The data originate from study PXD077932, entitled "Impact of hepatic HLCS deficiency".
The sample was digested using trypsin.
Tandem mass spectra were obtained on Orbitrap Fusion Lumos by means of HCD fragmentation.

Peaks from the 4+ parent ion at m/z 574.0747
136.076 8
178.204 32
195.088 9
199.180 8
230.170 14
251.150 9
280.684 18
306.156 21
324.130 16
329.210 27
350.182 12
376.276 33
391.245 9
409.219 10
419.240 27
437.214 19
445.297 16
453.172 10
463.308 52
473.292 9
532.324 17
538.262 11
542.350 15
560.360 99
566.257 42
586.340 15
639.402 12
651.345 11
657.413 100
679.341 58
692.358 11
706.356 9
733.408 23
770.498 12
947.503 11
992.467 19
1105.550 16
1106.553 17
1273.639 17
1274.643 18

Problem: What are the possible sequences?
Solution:
1. LEGHELPSELPAHLLPPSK[TMT6plex] - 99%

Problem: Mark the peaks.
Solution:
- 376.276: y1
- 463.308: y2
- 560.360: y3
- 280.684: y3^2
- 657.413: y4
- 329.210: y4^2
- 770.498: y5
- 437.214: b4
- 566.257: b5
- 679.341: b6
- 992.467: b9
- 1105.550: b10
- 1273.639: b12
- 445.297: y2-18
- 542.350: y3-18
- 639.402: y4-18
- 409.219: a4
- 538.262: a5
- 651.345: a6
- 195.088: internal GH
- 251.150: internal HL
- 306.156: internal PAH
- 324.130: internal EGH
- 419.240: internal LPAH
- 453.172: internal EGHE
- 532.324: internal PAHLL
- 230.170: cleaved tag
- 1106.553: b10 M+1
- 1274.643: b12 M+1

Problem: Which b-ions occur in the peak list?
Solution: b4, b5, b6, b9, b10 and b12.

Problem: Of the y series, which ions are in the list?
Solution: y1, y2, y3, y4 and y5.

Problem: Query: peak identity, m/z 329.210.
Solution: m/z 329.210: y4^2, the last 4 residues (PPSK), charge 2+.

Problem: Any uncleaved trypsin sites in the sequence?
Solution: Zero.